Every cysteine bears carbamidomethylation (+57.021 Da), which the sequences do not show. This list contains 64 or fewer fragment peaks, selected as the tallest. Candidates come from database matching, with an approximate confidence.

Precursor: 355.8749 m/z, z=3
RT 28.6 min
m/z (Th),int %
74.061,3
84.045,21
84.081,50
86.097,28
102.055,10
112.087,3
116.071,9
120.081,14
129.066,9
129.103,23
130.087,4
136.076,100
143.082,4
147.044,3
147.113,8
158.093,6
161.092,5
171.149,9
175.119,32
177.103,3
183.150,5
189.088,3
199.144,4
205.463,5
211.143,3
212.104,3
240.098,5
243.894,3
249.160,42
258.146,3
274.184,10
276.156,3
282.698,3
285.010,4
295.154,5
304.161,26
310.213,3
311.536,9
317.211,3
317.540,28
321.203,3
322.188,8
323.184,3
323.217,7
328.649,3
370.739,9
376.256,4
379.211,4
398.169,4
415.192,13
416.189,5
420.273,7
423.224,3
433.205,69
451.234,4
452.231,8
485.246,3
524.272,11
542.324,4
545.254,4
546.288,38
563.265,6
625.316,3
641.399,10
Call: DFGLLVFVR (confidence 0.75)
Interpreted peaks:
86.097,imm. L/I
112.087,imm. R-NH3
120.081,imm. F
158.093,y1-NH3
175.119,y1
274.184,y2
317.211,y5++
415.192,b4-H2O
433.205,b4
546.288,b5

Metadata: Species: Homo sapiens. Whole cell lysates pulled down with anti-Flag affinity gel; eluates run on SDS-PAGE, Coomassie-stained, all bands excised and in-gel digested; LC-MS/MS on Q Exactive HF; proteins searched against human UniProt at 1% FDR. The sample: material: cells; extract: anti-Flag immunoprecipitation. Proteolytic enzyme: trypsin. The mass spectrometer used was Q Exactive HF, with HCD as the fragmentation method.